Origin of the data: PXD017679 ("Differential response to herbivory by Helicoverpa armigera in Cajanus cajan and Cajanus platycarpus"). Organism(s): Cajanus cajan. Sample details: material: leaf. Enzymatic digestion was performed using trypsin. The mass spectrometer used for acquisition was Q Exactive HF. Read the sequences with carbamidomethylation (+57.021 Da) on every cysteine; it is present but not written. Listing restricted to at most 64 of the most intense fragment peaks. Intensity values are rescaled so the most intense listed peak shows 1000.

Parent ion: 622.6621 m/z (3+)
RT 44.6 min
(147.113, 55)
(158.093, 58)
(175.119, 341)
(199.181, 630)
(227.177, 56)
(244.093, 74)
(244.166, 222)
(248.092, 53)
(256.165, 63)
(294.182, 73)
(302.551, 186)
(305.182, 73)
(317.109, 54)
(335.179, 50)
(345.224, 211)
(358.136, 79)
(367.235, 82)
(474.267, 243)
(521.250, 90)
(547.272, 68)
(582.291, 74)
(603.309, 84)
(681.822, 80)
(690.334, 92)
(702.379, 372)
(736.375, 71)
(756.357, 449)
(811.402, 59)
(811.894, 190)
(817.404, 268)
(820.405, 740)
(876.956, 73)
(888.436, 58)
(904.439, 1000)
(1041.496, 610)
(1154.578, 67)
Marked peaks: 175.119: y1, 345.224: y3, 474.267: y4, 603.309: y5, 702.379: y6, 817.404: y7, 904.439: y8, 1041.496: y9, 521.250: y9++, 1154.578: y10, 756.357: y13++, 820.405: y14++, 547.272: y14+++, 227.177: b2, 158.093: y1-NH3, 690.334: y12-NH3++, 811.402: y14-H2O++, 811.894: y14-NH3++, 199.181: a2, 244.093: internal DQ, 358.136: internal DQN
Match: LIKDQNLHSDVEEGIR, very high
Error: +0.1 ppm
Intensity explained: 82%
Bond coverage: 11 of 15
Neutral mass: 1864.964 Da